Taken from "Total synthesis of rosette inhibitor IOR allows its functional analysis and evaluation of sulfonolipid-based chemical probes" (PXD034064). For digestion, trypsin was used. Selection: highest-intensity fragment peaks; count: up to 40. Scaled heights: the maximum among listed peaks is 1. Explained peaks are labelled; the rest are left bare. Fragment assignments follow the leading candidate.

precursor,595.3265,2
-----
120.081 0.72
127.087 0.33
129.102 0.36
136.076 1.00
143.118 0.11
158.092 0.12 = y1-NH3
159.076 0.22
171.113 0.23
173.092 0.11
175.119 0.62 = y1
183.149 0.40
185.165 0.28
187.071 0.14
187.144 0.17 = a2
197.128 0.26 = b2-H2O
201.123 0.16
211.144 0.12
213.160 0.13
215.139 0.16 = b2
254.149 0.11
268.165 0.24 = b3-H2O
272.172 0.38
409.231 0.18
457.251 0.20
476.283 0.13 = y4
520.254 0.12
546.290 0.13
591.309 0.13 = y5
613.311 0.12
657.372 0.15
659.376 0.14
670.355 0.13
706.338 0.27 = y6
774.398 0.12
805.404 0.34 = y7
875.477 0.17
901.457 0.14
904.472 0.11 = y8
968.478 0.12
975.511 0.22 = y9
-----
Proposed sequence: ITAVVDDLTSR
ID confidence: 99%
Formula: C50H88N14O19
Calculated mass: 1188.6350 Da
Cleavages seen: 7 of 10
Protein's organism: Salpingoeca rosetta
Order taken from the database: I1-T2, L8-S10